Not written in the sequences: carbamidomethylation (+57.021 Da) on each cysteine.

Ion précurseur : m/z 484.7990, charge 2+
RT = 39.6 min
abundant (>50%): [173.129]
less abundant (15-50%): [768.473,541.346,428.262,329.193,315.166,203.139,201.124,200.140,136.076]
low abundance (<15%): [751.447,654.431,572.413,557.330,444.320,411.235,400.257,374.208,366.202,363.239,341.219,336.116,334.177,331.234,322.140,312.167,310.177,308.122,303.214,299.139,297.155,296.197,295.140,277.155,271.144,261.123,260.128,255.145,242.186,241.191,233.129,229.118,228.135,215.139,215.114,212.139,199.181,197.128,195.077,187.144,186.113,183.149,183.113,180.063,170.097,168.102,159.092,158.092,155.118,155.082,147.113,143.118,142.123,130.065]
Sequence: SLNLKH[Oxidation]IK, 40%
Measured neutral mass: 967.583 Da
Matched peaks:
147.11  y1+
173.13  a2+
183.11  b2-H2O+
200.14  internal LN-CO
201.12  b2+
228.14  internal LN
242.19  y2-H2O+
297.16  b3-H2O+
315.17  b3+
341.22  internal LNL
541.35  y4+
654.43  y5+
751.45  y6-NH3+
768.47  y6+

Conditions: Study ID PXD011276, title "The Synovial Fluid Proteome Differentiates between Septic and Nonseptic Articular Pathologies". The sample is from Equus caballus. Sample conditions: material: synovial fluid; health: healthy; collection: post mortem, abattoir; extract: ProteoMiner low-abundance protein enrichment, on-bead tryptic digest. Cleaved with trypsin. Measurements were performed with Q Exactive as the instrument.